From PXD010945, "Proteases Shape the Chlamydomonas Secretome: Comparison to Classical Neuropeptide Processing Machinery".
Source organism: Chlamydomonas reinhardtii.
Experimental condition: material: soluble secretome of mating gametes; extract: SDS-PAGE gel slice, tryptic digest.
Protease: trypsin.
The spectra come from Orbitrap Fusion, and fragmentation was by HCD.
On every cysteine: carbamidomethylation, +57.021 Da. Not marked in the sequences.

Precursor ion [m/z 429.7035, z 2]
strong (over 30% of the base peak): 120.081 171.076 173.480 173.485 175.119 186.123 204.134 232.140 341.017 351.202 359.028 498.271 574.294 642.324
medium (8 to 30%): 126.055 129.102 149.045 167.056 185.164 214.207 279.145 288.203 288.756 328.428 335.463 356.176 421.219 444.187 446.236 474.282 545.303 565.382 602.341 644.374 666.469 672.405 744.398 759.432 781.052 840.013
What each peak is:
204.134	y2 +GK
351.202	y3 +F
498.271	y4 +F
642.324	y6 +GS
129.102	y1-H2O
186.123	y2-H2O
356.176	y7-H2O 2+
120.081	F immonium
First choice: ESGSFFGK
Match confidence: near certain
Lower-ranked matches: nothing close
Formula: C39H55N9O13
Calculated monoisotopic mass: 857.3919 Da
Precursor error: +0.6 ppm
Share of listed intensity explained: 28%
Bond coverage: 4 of 7
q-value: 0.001
Residues the ladder does not order: E1-S2, G3-S4, G7-K8